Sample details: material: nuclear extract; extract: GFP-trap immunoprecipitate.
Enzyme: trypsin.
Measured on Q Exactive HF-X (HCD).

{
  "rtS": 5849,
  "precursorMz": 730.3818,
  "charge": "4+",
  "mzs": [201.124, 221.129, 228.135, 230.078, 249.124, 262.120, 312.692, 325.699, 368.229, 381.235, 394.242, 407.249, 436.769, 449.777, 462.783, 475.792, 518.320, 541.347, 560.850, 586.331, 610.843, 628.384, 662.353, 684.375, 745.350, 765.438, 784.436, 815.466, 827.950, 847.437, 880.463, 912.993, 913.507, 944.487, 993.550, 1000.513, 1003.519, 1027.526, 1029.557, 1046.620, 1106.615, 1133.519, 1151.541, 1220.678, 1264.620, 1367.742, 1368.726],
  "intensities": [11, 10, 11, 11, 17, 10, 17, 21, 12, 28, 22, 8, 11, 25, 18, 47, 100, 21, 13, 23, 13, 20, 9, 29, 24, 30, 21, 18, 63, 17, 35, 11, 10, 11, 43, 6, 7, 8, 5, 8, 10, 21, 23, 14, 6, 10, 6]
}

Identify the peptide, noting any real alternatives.
ESPVHTTINDGLSSLFNIIDHSPIGVR
Probability: 0.99

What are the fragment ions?
201.124 (internal-LS); 228.135 (internal-IN); 230.078 (internal-ND); 262.120 (internal-FN); 541.347 (y5); 610.843 (y11++); 628.384 (y6); 684.375 (y12++); 765.438 (y7); 784.436 (y14++); 827.950 (y15++); 847.437 (b8-H2O); 880.463 (y8); 993.550 (y9); 1133.519 (b11-H2O); 1151.541 (b11); 1220.678 (y11); 1264.620 (b12); 1367.742 (y12)

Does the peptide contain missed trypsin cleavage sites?
Missed cleavages: none.

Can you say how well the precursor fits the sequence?
By calculation the m/z is 730.3806, which means an error of +1.6 ppm.